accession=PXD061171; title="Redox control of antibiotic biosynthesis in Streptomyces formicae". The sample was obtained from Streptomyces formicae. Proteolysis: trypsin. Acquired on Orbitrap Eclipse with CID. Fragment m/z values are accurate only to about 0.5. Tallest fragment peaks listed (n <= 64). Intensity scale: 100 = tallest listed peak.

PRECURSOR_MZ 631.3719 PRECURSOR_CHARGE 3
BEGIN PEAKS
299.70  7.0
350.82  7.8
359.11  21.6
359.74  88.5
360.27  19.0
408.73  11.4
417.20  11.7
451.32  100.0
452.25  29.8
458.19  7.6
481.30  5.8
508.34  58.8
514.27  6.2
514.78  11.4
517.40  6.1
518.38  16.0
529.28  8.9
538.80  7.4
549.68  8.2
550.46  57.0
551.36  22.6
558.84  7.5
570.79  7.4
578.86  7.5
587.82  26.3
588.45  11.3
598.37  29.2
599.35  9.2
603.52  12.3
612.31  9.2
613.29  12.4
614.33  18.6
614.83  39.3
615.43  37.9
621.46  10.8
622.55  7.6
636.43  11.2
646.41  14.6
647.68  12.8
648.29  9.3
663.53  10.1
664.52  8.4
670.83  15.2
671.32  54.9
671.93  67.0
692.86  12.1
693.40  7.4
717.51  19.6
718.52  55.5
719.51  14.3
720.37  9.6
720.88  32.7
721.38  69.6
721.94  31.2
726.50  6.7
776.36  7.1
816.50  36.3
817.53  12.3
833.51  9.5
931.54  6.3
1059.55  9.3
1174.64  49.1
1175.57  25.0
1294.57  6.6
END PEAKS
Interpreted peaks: y1 (451.32) | y2 (508.34) | y3 (621.46) | y4 (718.52) | y5 (833.51) | y5^2 (417.20) | y6^2 (481.30) | y7^2 (538.80) | y8^2 (588.45) | b3 (646.41) | b4 (717.51) | b5 (816.50) | b6 (931.54) | b7 (1059.55) | b8 (1174.64) | b8^2 (587.82) | b9^2 (636.43) | b10^2 (692.86) | b11^2 (721.38) | b8-H2O^2 (578.86) | y1 iso1 (452.25) | y4 iso1 (719.51) | b5 iso1 (817.53)
Suggested sequence: (tmtpro)-EVIAVDQDPLGK(tmtpro) (confidence 99%)
Modifications: a TMTpro tag on the N-terminus and a TMTpro tag on K12
Elemental formula: C72[13C]14H144N16[15N]4O26
Calculated monoisotopic mass: 1891.0912 Da
Cleavages seen: 9 of 11
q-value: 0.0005
Order taken from the database: E1-I3